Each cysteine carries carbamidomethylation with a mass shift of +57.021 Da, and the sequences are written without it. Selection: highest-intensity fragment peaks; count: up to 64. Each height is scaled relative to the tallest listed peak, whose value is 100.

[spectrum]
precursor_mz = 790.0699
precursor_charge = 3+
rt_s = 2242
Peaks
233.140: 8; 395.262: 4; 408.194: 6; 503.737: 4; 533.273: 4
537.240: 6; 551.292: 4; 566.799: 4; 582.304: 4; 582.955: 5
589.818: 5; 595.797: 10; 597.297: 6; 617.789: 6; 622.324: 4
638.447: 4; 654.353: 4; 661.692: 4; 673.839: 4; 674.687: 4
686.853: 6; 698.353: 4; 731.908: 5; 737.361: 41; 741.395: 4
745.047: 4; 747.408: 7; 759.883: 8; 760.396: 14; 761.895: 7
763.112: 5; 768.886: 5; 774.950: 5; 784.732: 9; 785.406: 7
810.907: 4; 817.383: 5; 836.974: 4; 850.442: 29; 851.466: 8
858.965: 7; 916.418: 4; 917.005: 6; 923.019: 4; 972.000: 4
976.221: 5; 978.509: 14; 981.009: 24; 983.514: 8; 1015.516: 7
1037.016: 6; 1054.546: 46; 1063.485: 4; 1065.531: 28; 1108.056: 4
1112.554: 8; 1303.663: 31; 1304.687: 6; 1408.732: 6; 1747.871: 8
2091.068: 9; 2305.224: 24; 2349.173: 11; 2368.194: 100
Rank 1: M[+15.9949]IFEDEKPALLSQIDAEFQK
Conf.: 99%
Alternatives: -
Modifications: oxidation on M1
Share of listed intensity explained: 59%
Bonds covered: 12 of 19
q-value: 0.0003
From protein: Cytoskeleton-associated protein 5 (Ckap5, A2AGT5)
Position in protein: 792-811
Species: Mus musculus
Order taken from the database: M1-I2, E6-P8, A9-L10, E17-K20
Peak assignments: precursor 2368.194 | y18^2+ 1054.546 | y6 737.361 | b11 1303.663 | y7 850.442 | y9 1065.531 | y17^2+ 981.009 | y8 978.509 | b10^2+ 595.797 | y18-17 2091.068 | b13^2+ 759.883 | y15^2+ 858.965 | b3 408.194 | b4 537.240 | b12-18^2+ 686.853 | y10^2+ 589.818 | y5 622.324 | y9^2+ 533.273 | y17-18^2+ 972.000 | y4 551.292 | b8^2+ 503.737

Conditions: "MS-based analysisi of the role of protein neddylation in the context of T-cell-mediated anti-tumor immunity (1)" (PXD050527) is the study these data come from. The sample was obtained from Mus musculus. The study asks how protein neddylation (NEDD8 conjugation, dependent on NAE1) shapes CD8+ T-cell anti-tumor function. Proteomes of activated NAE1-knockout CD8+ T cells and of CD8+ T cells treated with the neddylation inhibitor MLN4924 were compared with controls, and NEDD8 interactors were examined. Sample details: extract: SDS-PAGE lane, in-gel tryptic digest. The sample was digested using trypsin. Mass spectrometer: timsTOF Pro.